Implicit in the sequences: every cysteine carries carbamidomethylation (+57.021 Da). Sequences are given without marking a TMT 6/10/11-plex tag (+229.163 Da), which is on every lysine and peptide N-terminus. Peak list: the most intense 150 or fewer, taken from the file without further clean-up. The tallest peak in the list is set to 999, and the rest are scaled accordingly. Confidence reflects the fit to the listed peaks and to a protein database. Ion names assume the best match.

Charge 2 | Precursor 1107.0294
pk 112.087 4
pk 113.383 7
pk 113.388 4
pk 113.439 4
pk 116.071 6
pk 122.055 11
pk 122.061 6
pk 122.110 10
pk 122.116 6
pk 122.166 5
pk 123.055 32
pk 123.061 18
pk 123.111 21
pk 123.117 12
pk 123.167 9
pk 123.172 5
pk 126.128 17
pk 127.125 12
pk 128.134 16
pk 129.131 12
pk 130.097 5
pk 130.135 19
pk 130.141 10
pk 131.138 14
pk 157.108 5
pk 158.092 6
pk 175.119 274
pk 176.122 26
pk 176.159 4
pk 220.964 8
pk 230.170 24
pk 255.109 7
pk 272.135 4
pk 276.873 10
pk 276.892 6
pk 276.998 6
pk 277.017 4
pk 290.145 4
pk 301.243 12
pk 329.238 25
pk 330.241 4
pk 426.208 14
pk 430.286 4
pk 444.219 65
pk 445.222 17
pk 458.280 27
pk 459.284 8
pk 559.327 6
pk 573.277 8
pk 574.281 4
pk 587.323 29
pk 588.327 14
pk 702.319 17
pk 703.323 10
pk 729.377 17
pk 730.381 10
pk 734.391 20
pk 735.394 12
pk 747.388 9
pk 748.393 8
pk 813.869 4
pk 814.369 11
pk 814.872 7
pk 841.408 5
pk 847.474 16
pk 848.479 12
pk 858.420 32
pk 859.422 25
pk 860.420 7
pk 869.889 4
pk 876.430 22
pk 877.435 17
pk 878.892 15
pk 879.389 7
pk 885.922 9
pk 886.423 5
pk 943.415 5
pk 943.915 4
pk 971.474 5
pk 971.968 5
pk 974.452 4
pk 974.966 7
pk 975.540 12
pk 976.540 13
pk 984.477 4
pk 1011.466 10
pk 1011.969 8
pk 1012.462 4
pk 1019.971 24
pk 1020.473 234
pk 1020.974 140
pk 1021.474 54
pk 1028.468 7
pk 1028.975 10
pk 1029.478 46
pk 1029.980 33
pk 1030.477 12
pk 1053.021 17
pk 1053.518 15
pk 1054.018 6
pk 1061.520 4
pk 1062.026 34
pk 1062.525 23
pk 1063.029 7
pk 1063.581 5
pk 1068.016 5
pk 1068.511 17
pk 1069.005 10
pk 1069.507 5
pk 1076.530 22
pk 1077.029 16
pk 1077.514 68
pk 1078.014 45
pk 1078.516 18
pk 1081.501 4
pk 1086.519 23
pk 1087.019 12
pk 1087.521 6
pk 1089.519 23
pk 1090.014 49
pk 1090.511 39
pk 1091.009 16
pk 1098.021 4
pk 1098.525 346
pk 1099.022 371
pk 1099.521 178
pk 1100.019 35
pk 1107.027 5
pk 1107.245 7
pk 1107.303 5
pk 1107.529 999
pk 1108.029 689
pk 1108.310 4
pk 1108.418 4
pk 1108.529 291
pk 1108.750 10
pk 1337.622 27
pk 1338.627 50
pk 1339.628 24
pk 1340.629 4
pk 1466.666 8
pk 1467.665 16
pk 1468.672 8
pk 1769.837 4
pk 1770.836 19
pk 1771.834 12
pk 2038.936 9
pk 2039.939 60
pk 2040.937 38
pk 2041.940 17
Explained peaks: 175.119 = y1 +R; 290.145 = y2 +D; 444.219 = y4 +PG; 747.388 = y6 +FR; 876.430 = y7 +E; 813.869 = y13++; 329.238 = b1 +V; 458.280 = b2 +E; 587.323 = b3 +E; 734.391 = b4 +F; 847.474 = b5 +I; 975.540 = b6 +Q; 1337.622 = b9 +SCD; 1466.666 = b10 +E; 1769.837 = b12 +FR; 2038.936 = b15 +PGD; 1019.971 = b15++; 157.108 = y1-H2O; 158.092 = y1-NH3; 272.135 = y2-H2O; 426.208 = y4-H2O; 729.377 = y6-H2O; 858.420 = y7-H2O; 1011.466 = b15-NH3++; 301.243 = a1; 430.286 = a2; 559.327 = a3; 1098.021 = p-H2O++; 1107.027 = p++; 112.087 = immonium R-NH3; 230.170 = cleaved tag; 126.128 = reporter ion; 127.125 = reporter ion; 128.134 = reporter ion; 129.131 = reporter ion; 130.135 = reporter ion; 130.141 = reporter ion; 131.138 = reporter ion; 176.122 = y1 isotope; 330.241 = b1 isotope; 445.222 = y4 isotope; 459.284 = b2 isotope; 588.327 = b3 isotope; 730.381 = y6-H2O isotope; 735.394 = b4 isotope; 748.393 = y6 isotope; 848.479 = b5 isotope; 859.422 = y7-H2O isotope; 860.420 = y7-H2O 2nd isotope; 877.435 = y7 isotope; 976.540 = b6 isotope; 1011.969 = b15-NH3++ isotope; 1012.462 = b15-NH3++ 2nd isotope
Possible sequences:
1. VEEFIQSCDEFRPGDR (99%)
Formula: C92[13C]4H146N25[15N]O32S; Calculated monoisotopic mass: 2212.0422 Da; Precursor mass error: +0.9 ppm; Backbone bonds with an ion: 11 of 15; From protein: Pyruvate kinase (pyk, A0A6P1ZEY1); Organism: Oceanidesulfovibrio marinus; Precursor neutral mass: 2212.044 Da

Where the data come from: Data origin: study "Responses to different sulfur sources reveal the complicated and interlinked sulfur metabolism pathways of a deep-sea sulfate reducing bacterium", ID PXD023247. The sample was taken from Oceanidesulfovibrio marinus. Sample details: run type: fraction series; strain: CS1; material: cells. Protein cleavage by trypsin. Acquisition: HCD on Q Exactive Plus.